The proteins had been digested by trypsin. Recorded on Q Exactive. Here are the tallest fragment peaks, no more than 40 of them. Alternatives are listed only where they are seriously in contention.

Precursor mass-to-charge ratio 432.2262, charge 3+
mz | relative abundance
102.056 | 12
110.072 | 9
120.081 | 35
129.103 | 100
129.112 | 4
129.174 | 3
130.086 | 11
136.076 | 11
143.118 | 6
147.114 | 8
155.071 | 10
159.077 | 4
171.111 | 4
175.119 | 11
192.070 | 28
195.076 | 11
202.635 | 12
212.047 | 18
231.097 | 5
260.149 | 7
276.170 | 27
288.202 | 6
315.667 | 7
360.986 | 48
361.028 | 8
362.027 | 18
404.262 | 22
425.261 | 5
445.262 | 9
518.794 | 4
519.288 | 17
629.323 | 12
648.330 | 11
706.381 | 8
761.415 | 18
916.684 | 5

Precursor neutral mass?
Computed: 1293.657 Da. Method: (m/z − 1.00728) × 3.

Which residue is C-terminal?
Lysine (K)

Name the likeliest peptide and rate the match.
* EEFKIEDTRK (prob. 0.99)

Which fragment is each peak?
102.056 → a(1)
120.081 → imm F
129.103 → y(1)-18
129.112 → imm R
130.086 → y(1)-17
147.114 → y(1)
202.635 → y(3)^2
231.097 → a(2)
260.149 → y(4)^2
315.667 → y(5)-18^2
404.262 → y(3)
445.262 → y(7)^2
518.794 → y(8)^2
519.288 → y(4)
629.323 → b(5)-18
648.330 → y(5)
761.415 → y(6)